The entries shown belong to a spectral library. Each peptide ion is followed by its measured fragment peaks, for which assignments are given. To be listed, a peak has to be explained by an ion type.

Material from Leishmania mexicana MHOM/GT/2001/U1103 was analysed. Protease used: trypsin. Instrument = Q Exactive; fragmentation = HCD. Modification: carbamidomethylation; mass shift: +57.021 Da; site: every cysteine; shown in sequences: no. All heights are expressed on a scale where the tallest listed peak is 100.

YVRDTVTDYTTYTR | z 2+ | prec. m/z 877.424
201.124	16	int. TV
235.144	66	a2
259.143	9	y2-NH3
263.139	8	b2
265.120	8	int. YT
422.207	12	y3-NH3
804.392	64	y6
835.443	14	b7
868.419	12	p-H2O^2+
919.423	10	y7
950.471	100	b8
1020.475	15	y8
1119.554	29	y9
1196.564	14	b10-H2O
1220.576	19	y10
1335.622	13	y11
Chance of being right: 99%

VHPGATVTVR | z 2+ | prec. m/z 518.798
201.123	2	int. TV
209.140	15	a2
226.118	4	int. PGA
235.119	2	int. HP
237.134	40	b2
257.161	1	y2-NH3
274.186	2	y2
327.166	4	int. PGAT
329.181	3	int. GATV
358.210	2	y3-NH3
375.234	2	y3
400.732	2	y8^2+
426.235	3	int. PGATV
460.255	3	y9-H2O^2+
474.304	2	y4
527.282	2	int. PGATVT
575.350	2	y5
646.392	3	y6
703.409	12	y7
782.451	4	y8-H2O
783.440	6	y8-NH3
800.462	100	y8
Chance of being right: 99%

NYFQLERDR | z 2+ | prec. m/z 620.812
250.118	100	a2
261.087	6	b2-NH3
272.134	6	y2-H2O
276.134	14	int. FQ
278.113	28	b2
290.145	12	y2
389.217	6	int. FQL
425.180	18	b3
428.234	6	y3-H2O
429.221	11	y3-NH3
558.262	16	y4-NH3
671.347	24	y5-NH3
799.406	22	y6-NH3
945.490	5	y7-H2O
946.474	35	y7-NH3
1066.494	18	b8
Chance of being right: 90%